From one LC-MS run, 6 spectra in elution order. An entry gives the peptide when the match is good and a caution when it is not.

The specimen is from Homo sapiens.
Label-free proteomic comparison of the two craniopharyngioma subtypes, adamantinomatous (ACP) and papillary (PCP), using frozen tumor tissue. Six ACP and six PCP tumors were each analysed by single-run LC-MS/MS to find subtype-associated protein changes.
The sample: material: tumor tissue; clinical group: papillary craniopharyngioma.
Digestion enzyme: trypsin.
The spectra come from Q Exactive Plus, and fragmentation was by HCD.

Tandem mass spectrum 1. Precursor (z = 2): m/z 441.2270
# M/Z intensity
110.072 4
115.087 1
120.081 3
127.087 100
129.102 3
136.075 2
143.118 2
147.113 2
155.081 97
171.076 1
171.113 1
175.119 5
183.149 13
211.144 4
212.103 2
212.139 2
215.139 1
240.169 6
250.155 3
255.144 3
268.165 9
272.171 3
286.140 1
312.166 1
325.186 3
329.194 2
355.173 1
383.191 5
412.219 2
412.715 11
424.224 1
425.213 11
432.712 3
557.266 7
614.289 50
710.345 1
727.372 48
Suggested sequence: GPLGDP[Oxidation]GPR
Confidence: 75%
Competing matches: none found
Assigned peaks:
| m/z | ion |
|---|---|
| 127.087 | a2 |
| 143.118 | LG-CO internal |
| 155.081 | b2 |
| 171.076 | P[Oxidation]G internal |
| 171.113 | LG internal |
| 175.119 | y1 |
| 183.149 | PL-CO internal |
| 211.144 | PL internal |
| 240.169 | a3 |
| 250.155 | b3-H2O |
| 255.144 | y2-NH3 |
| 268.165 | b3 |
| 272.171 | y2 |
| 286.140 | LGD internal |
| 312.166 | y3-NH3 |
| 325.186 | b4 |
| 329.194 | y3 |
| 383.191 | PLGD internal |
| 412.715 | y8++ |
| 425.213 | y4-NH3 |
| 432.712 | precursor-NH3++ |
| 557.266 | y5 |
| 614.289 | y6 |
| 710.345 | y7-NH3 |
| 727.372 | y7 |

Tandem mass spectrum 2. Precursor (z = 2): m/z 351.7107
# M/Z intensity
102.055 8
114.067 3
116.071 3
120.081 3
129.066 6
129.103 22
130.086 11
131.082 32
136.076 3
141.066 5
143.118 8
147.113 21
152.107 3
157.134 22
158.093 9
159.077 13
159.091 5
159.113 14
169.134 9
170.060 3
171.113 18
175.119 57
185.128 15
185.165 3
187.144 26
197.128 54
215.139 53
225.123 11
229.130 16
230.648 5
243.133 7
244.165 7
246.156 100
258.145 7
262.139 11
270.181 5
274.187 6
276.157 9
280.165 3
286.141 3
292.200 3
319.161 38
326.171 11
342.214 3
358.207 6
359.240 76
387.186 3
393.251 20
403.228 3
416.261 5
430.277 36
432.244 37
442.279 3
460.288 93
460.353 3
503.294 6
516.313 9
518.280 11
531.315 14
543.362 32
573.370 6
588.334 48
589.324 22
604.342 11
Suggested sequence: not identified

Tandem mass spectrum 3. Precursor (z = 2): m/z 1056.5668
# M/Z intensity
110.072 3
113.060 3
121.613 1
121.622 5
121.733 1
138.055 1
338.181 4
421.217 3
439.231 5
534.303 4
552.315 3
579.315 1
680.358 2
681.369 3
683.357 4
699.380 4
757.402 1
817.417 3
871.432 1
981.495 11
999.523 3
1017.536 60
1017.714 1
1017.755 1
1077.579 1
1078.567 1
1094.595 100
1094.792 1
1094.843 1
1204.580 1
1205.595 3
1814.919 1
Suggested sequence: no confident match

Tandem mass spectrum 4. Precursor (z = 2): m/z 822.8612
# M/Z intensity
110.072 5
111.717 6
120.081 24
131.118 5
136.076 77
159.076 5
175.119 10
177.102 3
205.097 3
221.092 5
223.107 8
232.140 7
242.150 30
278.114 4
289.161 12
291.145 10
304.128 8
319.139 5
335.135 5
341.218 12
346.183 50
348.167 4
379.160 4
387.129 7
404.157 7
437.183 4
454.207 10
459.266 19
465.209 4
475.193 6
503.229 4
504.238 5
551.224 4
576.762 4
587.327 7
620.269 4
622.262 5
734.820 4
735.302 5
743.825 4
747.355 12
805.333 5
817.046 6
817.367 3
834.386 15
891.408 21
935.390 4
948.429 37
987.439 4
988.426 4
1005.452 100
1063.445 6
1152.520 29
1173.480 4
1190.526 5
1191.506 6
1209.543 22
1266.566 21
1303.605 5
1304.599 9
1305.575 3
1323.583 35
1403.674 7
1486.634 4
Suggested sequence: ASYGGGFGGGSC[Carbamidomethyl]QLGGGR
Confidence: 99%
Competing matches: none found
Calculated mass: 1643.7111 Da; Specificity: one end was not made by the enzyme
Assigned peaks:
| m/z | ion |
|---|---|
| 120.081 | immonium F |
| 136.076 | immonium Y |
| 159.076 | b2 |
| 175.119 | y1 |
| 177.102 | GF-CO internal |
| 205.097 | GF internal |
| 221.092 | YG internal |
| 232.140 | y2 |
| 242.150 | QL internal |
| 278.114 | YGG internal |
| 289.161 | y3 |
| 304.128 | b3-H2O |
| 319.139 | GGGF internal |
| 335.135 | YGGG internal |
| 346.183 | y4 |
| 379.160 | b4 |
| 459.266 | y5 |
| 475.193 | b6-H2O |
| 503.229 | y11++ |
| 576.762 | y12++ |
| 587.327 | y6 |
| 622.262 | b7-H2O |
| 734.820 | y16-H2O++ |
| 743.825 | y16++ |
| 747.355 | y7 |
| 817.367 | y8-NH3 |
| 834.386 | y8 |
| 891.408 | y9 |
| 948.429 | y10 |
| 987.439 | y11-H2O |
| 988.426 | y11-NH3 |
| 1005.452 | y11 |
| 1152.520 | y12 |
| 1209.543 | y13 |
| 1266.566 | y14 |
| 1305.575 | y15-H2O |
| 1323.583 | y15 |
| 1486.634 | y16 |

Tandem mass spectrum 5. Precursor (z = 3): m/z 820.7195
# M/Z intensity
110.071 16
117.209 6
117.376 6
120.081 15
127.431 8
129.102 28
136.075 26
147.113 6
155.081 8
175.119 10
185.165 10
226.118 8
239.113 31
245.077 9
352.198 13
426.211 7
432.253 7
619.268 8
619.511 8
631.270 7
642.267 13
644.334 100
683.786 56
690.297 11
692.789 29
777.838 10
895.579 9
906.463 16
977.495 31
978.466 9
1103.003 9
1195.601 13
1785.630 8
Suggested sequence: THIQDN[Deamidated]HDGTYTVAYVPDVTGR
Confidence: 80%
Competing matches: THIQ[Deamidated]DNHDGTYTVAYVPDVTGR [10%]
Too few site-determining ions to place the modification firmly.
Assigned peaks under the best match:
| m/z | ion |
|---|---|
| 110.071 | immonium H |
| 136.075 | immonium Y |
| 175.119 | y1 |
| 239.113 | b2 |
| 352.198 | b3 |
| 432.253 | y4 |
| 642.267 | b11++ |
| 644.334 | y6 |
| 683.786 | b12-H2O++ |
| 692.789 | b12++ |
| 777.838 | b14++ |
| 906.463 | y8 |
| 977.495 | y9 |
| 1103.003 | y20-NH3++ |

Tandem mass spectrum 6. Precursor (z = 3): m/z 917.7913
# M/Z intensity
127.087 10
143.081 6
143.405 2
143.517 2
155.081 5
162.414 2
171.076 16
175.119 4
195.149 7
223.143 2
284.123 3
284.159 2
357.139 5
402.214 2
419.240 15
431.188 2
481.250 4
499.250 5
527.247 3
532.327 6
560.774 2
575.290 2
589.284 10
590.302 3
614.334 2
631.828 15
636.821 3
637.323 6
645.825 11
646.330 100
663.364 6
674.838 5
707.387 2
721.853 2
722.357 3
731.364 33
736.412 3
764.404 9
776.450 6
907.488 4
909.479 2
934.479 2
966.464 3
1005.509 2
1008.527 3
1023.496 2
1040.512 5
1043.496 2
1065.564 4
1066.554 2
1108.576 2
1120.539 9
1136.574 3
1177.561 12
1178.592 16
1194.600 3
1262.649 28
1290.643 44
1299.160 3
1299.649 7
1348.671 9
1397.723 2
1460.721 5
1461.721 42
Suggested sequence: GPP[Oxidation]GRP[Oxidation]GLP[Oxidation]GADGLP[Oxidation]GP[Oxidation]P[Oxidation]GTMLMLPFR
Confidence: 65%
Competing matches: none found
Assigned peaks:
| m/z | ion |
|---|---|
| 127.087 | a2 |
| 143.081 | P[Oxidation]G-CO internal |
| 155.081 | b2 |
| 171.076 | P[Oxidation]G internal |
| 175.119 | y1 |
| 284.123 | P[Oxidation]GP[Oxidation] internal |
| 284.159 | P[Oxidation]GL internal |
| 357.139 | P[Oxidation]GAD internal |
| 402.214 | y3-NH3 |
| 419.240 | y3 |
| 481.250 | b5 |
| 527.247 | P[Oxidation]GADGL internal |
| 532.327 | y4 |
| 560.774 | b12++ |
| 589.284 | b13++ |
| 636.821 | b14-H2O++ |
| 645.825 | b14++ |
| 646.330 | y11++ |
| 663.364 | y5 |
| 674.838 | y12++ |
| 721.853 | b16-H2O++ |
| 731.364 | y13++ |
| 736.412 | a8 |
| 764.404 | b8 |
| 776.450 | y6 |
| 907.488 | y7 |
| 934.479 | b10 |
| 1005.509 | b11 |
| 1008.527 | y8 |
| 1065.564 | y9 |
| 1120.539 | b12 |
| 1177.561 | b13 |
| 1262.649 | a14 |
| 1290.643 | b14 |
| 1348.671 | y12 |
| 1460.721 | b16 |
| 1461.721 | y13 |